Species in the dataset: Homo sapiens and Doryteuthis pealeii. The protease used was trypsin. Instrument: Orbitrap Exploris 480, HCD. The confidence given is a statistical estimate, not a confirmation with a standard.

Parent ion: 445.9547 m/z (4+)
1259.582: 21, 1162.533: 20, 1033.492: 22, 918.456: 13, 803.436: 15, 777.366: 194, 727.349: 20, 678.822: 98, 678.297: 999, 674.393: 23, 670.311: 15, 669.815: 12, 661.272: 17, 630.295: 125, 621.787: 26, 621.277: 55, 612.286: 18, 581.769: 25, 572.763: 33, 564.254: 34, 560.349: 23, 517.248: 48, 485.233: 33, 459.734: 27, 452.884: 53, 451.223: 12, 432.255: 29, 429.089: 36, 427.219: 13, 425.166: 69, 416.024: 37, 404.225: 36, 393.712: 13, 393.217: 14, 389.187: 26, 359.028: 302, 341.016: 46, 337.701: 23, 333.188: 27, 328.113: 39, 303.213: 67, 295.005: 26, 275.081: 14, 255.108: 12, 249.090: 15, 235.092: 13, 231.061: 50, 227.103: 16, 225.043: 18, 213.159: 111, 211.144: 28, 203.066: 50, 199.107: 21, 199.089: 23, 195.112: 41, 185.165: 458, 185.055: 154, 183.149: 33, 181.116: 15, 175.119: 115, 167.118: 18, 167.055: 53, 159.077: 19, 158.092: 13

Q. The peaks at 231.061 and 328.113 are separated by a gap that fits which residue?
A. The gap amounts to 97.052; the matching residue is proline (P) at residue mass 97.053.

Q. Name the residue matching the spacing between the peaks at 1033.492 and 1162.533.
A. gap=129.041; residue=glutamate (E); residue mass=129.043

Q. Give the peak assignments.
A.
| m/z | ion |
|---|---|
| 158.092 | y1-NH3 |
| 175.119 | y1 |
| 203.066 | a2 |
| 231.061 | b2 |
| 303.213 | y2 |
| 328.113 | b3 |
| 337.701 | y5²⁺ |
| 393.217 | y6-H2O²⁺ |
| 393.712 | y6-NH3²⁺ |
| 425.166 | b4 |
| 432.255 | y3 |
| 451.223 | y7-NH3²⁺ |
| 452.884 | y11³⁺ |
| 459.734 | y7²⁺ |
| 485.233 | y12³⁺ |
| 517.248 | y8²⁺ |
| 560.349 | y4 |
| 572.763 | y9-H2O²⁺ |
| 581.769 | y9²⁺ |
| 621.787 | y10-NH3²⁺ |
| 630.295 | y10²⁺ |
| 669.815 | y11-H2O²⁺ |
| 670.311 | y11-NH3²⁺ |
| 674.393 | y5 |
| 678.822 | y11²⁺ |
| 727.349 | y12²⁺ |
| 803.436 | y6 |
| 918.456 | y7 |
| 1033.492 | y8 |
| 1162.533 | y9 |
| 1259.582 | y10 |

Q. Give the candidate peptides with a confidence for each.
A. DDPPPPEDDENKEKR
Confidence: secure
Alternatives: -

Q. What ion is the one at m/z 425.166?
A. m/z 425.166 is due to b4, that is, the first 4 residues (DDPP), charge 1+.

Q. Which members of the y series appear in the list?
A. y1, y2, y3, y4, y5, y6, y7, y8, y9, y10, y11 and y12.

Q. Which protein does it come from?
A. S-phase kinase-associated protein 1 (SKP1, P63208, Homo sapiens), residues 67 to 81.